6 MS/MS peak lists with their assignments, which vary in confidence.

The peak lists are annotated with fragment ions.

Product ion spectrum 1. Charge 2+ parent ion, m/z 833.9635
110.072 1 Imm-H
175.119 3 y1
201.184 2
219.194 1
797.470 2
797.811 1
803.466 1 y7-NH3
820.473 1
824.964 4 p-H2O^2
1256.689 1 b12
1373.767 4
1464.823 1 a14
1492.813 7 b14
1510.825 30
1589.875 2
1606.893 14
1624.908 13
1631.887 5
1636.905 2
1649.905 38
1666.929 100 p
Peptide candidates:
* SSRAGLQFPVGRVHR	tentative

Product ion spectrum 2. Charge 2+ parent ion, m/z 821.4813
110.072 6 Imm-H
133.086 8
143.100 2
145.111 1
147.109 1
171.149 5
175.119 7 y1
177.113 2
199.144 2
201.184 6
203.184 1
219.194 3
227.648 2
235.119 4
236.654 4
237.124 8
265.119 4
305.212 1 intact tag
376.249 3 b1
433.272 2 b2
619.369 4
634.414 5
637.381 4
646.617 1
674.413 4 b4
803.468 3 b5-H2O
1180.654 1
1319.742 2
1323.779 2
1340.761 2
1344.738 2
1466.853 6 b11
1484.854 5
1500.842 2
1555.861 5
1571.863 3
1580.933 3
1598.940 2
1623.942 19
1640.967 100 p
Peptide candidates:
* [iTRAQ8plex]-AGLQFPVGRVHR picked at isotope +1	fair

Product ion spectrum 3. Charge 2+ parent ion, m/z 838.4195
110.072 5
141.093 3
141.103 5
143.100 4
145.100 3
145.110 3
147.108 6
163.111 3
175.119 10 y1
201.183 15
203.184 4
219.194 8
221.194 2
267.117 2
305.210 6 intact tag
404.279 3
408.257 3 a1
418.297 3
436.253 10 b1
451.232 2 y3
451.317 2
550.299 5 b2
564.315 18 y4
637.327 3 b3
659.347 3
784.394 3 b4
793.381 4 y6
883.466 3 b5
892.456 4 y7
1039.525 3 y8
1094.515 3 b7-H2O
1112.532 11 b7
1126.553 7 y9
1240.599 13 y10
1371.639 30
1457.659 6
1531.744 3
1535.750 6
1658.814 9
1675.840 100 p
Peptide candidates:
* [iTRAQ8plex]-MNSFVNDIFER	firm
Precursor error: -5.8 ppm
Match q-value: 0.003
Termini: one end was not made by the enzyme

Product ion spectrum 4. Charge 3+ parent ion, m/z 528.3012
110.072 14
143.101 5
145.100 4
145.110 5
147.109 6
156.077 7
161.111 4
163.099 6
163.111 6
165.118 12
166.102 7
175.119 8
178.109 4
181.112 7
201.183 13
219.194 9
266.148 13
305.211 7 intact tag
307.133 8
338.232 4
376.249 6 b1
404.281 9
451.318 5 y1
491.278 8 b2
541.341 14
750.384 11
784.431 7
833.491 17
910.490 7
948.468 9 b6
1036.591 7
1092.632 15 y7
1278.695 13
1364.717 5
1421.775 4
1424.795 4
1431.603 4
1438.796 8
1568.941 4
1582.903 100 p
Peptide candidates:
* [iTRAQ8plex]-ADDRADLAK[iTRAQ8plex]	tentative

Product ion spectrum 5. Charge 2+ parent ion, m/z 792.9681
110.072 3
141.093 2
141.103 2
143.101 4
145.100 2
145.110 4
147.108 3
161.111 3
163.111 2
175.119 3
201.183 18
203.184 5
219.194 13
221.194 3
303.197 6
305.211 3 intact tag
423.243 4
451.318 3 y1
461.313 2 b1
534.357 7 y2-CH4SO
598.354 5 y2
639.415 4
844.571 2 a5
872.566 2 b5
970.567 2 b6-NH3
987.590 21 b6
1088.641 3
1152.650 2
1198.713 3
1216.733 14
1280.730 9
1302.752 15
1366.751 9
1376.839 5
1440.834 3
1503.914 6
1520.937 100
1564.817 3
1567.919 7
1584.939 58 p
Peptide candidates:
* [iTRAQ8plex]-RAQLVDM[Oxidation]K[iTRAQ8plex]	fair

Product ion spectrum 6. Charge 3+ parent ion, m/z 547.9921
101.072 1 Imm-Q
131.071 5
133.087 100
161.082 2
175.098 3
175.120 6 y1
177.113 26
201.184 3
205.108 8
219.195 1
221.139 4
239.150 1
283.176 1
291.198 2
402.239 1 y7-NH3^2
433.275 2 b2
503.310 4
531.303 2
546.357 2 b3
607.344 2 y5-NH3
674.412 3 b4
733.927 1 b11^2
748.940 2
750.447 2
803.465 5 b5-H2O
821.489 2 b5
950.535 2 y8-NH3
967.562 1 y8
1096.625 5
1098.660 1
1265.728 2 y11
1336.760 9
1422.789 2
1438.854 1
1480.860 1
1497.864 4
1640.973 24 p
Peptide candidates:
* [iTRAQ8plex]-AGLQFPVGRVHR picked at isotope +1	good
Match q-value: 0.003

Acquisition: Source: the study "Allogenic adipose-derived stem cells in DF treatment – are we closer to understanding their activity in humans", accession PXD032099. The sample is from Homo sapiens. Digestion was done with trypsin. These spectra were measured on Q Exactive. Peaks come from MaxQuant's processed lists, in which most multiply charged fragments are given as 1+.